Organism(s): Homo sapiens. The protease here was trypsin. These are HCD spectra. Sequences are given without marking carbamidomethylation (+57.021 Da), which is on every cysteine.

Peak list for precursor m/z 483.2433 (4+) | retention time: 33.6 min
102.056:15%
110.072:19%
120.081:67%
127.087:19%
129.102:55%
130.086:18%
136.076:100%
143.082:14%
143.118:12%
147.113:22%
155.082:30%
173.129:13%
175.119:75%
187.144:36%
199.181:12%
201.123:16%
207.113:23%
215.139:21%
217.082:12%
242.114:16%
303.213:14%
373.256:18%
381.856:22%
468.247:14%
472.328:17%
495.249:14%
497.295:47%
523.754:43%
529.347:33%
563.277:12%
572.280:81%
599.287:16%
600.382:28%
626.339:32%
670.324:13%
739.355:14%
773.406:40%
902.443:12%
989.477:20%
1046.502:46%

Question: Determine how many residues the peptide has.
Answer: Its length is 18 residues.

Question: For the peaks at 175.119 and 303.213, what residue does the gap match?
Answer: Measured gap 128.094 versus residue mass 128.095: a match to lysine (K).

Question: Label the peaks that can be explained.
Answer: 175.119 [y1]; 303.213 [y2]; 497.295 [y4]; 626.339 [y5]; 773.406 [y6]; 902.443 [y7]; 989.477 [y8]; 495.249 [y8(2+)]; 1046.502 [y9]; 523.754 [y9(2+)]; 572.280 [y10(2+)]; 381.856 [y10(3+)]; 215.139 [b2]; 563.277 [y10-H2O(2+)]; 468.247 [b5-H2O]; 599.287 [b6-H2O]; 670.324 [b7-H2O]; 187.144 [a2]; 127.087 [int(PG-CO)]; 143.082 [int(AA)]; 155.082 [int(PG)]; 217.082 [int(SE)]; 242.114 [int(PGS)]; 102.056 [E immonium]; 110.072 [H immonium]; 120.081 [F immonium]

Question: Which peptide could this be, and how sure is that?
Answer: TLAAEMAVPGSEFEGHKR
Confidence in the match: 99%

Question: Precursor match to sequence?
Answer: We calculate m/z 483.2426, so the error is +1.4 ppm.

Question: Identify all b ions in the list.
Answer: b2.